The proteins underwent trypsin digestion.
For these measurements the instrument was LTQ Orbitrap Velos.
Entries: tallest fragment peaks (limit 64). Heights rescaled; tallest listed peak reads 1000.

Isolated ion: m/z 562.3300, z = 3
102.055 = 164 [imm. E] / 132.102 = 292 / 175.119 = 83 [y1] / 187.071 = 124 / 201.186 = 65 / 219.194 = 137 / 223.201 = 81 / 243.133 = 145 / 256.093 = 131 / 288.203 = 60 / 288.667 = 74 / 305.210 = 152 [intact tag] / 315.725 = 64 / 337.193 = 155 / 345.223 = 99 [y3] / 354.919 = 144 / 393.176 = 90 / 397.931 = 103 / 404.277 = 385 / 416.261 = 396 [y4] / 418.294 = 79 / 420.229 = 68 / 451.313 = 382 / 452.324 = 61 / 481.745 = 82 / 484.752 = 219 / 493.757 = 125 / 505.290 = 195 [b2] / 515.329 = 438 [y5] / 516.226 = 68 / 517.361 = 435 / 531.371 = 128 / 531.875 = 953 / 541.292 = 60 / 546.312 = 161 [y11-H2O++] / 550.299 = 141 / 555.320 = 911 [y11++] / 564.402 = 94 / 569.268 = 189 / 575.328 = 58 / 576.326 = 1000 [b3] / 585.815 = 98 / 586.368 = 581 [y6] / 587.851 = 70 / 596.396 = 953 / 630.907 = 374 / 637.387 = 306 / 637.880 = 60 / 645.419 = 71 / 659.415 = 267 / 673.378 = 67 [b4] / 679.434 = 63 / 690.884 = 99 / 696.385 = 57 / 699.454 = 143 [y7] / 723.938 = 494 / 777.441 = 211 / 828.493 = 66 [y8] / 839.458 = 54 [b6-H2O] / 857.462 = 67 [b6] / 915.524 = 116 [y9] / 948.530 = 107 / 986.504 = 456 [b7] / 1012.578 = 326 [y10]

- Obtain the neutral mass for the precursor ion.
  Neutral mass: 1683.968 Da; formula: (m/z − 1.00728) × 3.

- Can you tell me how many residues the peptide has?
  14 amino acid residues.

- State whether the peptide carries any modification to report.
  Yes, specifically an iTRAQ 8-plex tag on the N-terminus.

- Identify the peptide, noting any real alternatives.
  [+304.2054]-AEAPPSELAVAVAR [highly likely]

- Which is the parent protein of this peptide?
  SGF29 C-terminal domain-containing protein (PHATRDRAFT_47951, B7G5H0), residues 58 to 71.

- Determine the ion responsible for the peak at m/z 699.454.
  At m/z 699.454 the ion is y7, which denotes the last 7 residues (LAVAVAR), charge 1+.